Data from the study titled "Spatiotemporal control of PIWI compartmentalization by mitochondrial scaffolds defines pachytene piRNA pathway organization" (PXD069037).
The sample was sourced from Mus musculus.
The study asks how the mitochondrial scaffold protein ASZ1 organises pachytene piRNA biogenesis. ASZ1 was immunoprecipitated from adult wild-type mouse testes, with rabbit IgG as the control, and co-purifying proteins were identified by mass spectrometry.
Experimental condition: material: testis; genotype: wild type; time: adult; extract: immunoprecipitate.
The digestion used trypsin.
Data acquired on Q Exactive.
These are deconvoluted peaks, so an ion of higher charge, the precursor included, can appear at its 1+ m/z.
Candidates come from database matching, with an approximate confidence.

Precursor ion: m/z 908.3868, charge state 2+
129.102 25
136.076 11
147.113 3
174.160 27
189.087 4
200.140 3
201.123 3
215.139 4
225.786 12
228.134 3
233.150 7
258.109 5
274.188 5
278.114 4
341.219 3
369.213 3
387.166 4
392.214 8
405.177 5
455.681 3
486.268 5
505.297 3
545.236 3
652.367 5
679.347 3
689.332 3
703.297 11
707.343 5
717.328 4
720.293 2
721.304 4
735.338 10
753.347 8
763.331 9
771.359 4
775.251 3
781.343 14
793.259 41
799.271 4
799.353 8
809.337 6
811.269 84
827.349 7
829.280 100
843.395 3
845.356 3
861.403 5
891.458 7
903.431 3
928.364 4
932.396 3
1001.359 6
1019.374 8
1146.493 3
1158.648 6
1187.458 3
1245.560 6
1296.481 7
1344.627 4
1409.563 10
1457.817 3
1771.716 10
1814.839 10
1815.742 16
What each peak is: {"y2 +TL": 233.150, "b9": 1019.374, "b11 +YN": 1296.481, "b12 +L": 1409.563, "y2-H2O": 215.139, "b9-H2O": 1001.359, "imm Y": 136.076}
Possible peptides:
1) TPQNSDDC(+57.02)TYNLSSTL [high]
Modifications: carbamidomethylation on C8
Precursor error: -2.1 ppm
Backbone bonds with an ion: 4 of 15
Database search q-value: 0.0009
Peptide ends: one end was not made by the enzyme